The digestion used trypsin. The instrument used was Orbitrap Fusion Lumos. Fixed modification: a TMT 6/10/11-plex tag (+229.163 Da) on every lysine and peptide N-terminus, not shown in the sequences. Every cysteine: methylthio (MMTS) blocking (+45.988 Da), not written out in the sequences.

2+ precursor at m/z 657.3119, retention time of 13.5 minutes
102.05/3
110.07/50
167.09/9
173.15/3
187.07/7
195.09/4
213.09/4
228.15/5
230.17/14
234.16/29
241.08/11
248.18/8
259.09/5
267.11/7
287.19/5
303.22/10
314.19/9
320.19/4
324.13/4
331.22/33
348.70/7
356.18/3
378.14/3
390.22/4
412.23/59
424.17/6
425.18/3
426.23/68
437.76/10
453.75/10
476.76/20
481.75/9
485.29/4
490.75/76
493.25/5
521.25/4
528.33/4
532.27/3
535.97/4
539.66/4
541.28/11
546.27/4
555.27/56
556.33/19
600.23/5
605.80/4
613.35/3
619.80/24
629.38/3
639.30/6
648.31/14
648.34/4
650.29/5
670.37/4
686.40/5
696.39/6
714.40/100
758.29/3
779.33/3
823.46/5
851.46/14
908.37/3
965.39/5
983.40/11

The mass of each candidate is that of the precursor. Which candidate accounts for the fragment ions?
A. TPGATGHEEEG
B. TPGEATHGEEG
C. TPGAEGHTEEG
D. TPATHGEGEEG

(A)
b and y ion matches: 12 for A, 6 for B, 8 for C and 5 for D.

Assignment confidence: 99%
Peaks accounted for: y5 = 600.23, y7 = 758.29, y10 = 983.40, b1 = 331.22, b3 = 485.29, b4 = 556.33, b6 = 714.40, b7 = 851.46, b7^2+ = 426.23, b8^2+ = 490.75, b9^2+ = 555.27, b10^2+ = 619.80, y2-H2O = 187.07, y10-H2O = 965.39, b6-H2O = 696.39, b8-H2O^2+ = 481.75, b9-H2O^2+ = 546.27, a1 = 303.22, a4 = 528.33, a6 = 686.40, a7 = 823.46, parent-H2O^2+ = 648.31, int. GH-CO = 167.09, int. GH = 195.09, int. EE-H2O = 241.08, int. EE = 259.09, int. HE = 267.11, int. GHE = 324.13, int. TGHE = 425.18, int. PGATGH = 521.25, imm(E) = 102.05, imm(H) = 110.07, intact tag = 230.17